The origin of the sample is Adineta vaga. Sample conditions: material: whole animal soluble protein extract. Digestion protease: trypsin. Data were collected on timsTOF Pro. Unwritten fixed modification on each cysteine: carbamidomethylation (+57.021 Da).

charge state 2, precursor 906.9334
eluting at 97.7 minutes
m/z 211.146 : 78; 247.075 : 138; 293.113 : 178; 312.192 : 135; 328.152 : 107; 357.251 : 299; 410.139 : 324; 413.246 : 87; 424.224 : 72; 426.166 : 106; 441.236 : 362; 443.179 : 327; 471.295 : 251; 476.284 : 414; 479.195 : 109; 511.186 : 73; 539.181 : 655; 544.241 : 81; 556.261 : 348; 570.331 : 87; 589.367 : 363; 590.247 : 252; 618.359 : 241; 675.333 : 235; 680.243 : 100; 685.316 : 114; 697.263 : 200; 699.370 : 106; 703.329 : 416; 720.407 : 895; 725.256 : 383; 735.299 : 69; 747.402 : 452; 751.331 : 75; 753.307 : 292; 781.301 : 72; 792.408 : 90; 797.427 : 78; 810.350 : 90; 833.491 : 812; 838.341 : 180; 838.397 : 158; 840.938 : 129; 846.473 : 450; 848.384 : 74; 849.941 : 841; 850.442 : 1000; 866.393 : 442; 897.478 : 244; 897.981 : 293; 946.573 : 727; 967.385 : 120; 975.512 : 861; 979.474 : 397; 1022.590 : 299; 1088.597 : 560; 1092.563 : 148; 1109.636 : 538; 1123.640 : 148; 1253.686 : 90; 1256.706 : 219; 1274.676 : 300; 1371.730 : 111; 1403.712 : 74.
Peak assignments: 357.25 [y3]; 471.30 [y4]; 618.36 [y5]; 747.40 [y6]; 846.47 [y7]; 975.51 [y8]; 1088.60 [y9]; 1274.68 [y10]; 1403.71 [y11]; 247.08 [b2]; 410.14 [b3]; 539.18 [b4]; 725.26 [b5]; 838.34 [b6]; 967.39 [b7]; 511.19 [a4]; 697.26 [a5]; 810.35 [a6]; 479.20 [YEW internal]
Likeliest peptide: N[+0.9840]MYEWLEVEFNPLK (99%)
PTMs: deamidation on N1
Monoisotopic mass: 1811.8440 Da
Bond coverage: 10 of 13
Order not shown by the fragments: N1-M2, P12-K14